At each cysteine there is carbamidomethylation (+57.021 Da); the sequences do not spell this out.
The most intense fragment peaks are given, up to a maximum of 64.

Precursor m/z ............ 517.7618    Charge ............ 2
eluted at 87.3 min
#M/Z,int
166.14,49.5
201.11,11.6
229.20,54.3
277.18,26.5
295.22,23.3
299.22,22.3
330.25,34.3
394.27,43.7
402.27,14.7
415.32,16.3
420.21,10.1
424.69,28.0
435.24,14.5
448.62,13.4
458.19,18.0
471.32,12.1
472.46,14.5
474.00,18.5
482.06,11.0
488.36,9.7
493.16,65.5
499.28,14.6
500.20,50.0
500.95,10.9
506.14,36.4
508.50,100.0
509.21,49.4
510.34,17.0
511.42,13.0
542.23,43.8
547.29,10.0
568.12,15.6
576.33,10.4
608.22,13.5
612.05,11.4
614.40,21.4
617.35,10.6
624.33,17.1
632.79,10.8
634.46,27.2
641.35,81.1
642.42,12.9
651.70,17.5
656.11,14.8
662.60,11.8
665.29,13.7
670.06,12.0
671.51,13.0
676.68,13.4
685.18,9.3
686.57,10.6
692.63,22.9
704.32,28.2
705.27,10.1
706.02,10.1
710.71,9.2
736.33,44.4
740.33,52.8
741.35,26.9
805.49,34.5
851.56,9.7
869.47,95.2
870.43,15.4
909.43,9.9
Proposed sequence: GLQAGDVVEF, 99%
Mass error: +1.0 ppm
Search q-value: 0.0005
Species: Homo sapiens
Observed mass: 1033.509 Da
Specificity: one end was not made by the enzyme
Residues the ladder does not order: G1-Q3
Identified fragments:
m/z 166.14: y(1) +F
m/z 295.22: y(2) +E
m/z 394.27: y(3) +V
m/z 493.16: y(4) +V
m/z 608.22: y(5) +D
m/z 665.29: y(6) +G
m/z 736.33: y(7) +A
m/z 299.22: b(3) +GLQ
m/z 542.23: b(6) +AGD
m/z 641.35: b(7) +V
m/z 740.33: b(8) +V
m/z 869.47: b(9) +E
m/z 277.18: y(2)-H2O
m/z 624.33: b(7)-NH3
m/z 508.50: prec-H2O++
m/z 642.42: b(7) isotope
m/z 741.35: b(8) isotope
m/z 870.43: b(9) isotope

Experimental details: Species sampled: Homo sapiens. Conditions of this sample: method: Orbitrap Fusion Lumos, chymotrypsin digest, CID. Digestion was done with chymotrypsin. Fragmentation = CID. MS2 resolution: low (0.5 m/z tolerance).